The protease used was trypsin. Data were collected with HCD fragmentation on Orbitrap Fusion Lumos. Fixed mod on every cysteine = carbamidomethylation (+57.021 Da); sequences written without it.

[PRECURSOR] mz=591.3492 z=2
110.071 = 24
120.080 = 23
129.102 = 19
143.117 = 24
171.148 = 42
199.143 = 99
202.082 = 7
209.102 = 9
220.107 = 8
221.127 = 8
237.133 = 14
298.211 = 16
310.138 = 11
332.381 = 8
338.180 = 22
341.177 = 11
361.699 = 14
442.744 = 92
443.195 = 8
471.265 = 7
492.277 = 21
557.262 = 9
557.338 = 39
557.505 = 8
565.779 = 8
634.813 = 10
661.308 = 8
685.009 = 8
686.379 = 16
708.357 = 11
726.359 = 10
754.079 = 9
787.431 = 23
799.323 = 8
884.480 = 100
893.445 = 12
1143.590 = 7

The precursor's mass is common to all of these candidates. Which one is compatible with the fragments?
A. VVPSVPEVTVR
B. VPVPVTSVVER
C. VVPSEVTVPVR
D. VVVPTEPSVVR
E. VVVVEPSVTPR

D fits best. b and y ions matched: 2 for A, 0 for B, 2 for C, 8 for D and 5 for E.

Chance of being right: 99%
Marked peaks:
884.480	y8
199.143	b2
442.744	y8 2+
171.148	a2
557.338	y5
787.431	y7
492.277	y9 2+
298.211	b3
686.379	y6